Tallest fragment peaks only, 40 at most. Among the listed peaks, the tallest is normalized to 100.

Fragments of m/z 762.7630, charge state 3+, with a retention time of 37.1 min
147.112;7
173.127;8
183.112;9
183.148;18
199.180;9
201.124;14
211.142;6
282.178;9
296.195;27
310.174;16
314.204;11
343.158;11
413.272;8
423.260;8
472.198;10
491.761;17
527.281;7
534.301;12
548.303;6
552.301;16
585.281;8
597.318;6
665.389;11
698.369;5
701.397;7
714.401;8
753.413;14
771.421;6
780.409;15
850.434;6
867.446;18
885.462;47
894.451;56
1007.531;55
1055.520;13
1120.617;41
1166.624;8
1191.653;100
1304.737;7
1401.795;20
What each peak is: y10 at 1191.653; y7 at 894.451; y8 at 1007.531; b9 at 885.462; y9 at 1120.617; b3-H2O at 296.195; y12 at 1401.795; internal-PI-CO at 183.148; b9-H2O at 867.446; y2 at 310.174; y4 at 552.301; y6 at 780.409; b2 at 201.124; b8-H2O at 753.413; internal-LND at 343.158; y5 at 665.389; b3 at 314.204; internal-NDIE at 472.198; b2-H2O at 183.112; internal-PIA at 282.178; y3 at 423.260; a2 at 173.127; b7 at 714.401; b12 at 1166.624; b4 at 413.272; y11 at 1304.737; y12^2 at 701.397; y1 at 147.112; internal-PI at 211.142; b6-H2O at 597.318; b8 at 771.421
First choice: VTLVDSVGNPIAILNDIEIYK (confident, 99%)
Elemental formula: C104H172N24O33
Calculated mass: 2285.2519 Da
Precursor error: +6.7 ppm
Bond coverage: 17 of 20
Stretches of unproven order: V1-T2, D5-V7

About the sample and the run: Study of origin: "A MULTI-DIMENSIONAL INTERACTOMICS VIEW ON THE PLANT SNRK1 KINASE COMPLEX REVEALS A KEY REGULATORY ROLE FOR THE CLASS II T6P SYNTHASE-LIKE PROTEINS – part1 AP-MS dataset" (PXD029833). Material from Arabidopsis thaliana was analysed. Digestion was done with trypsin.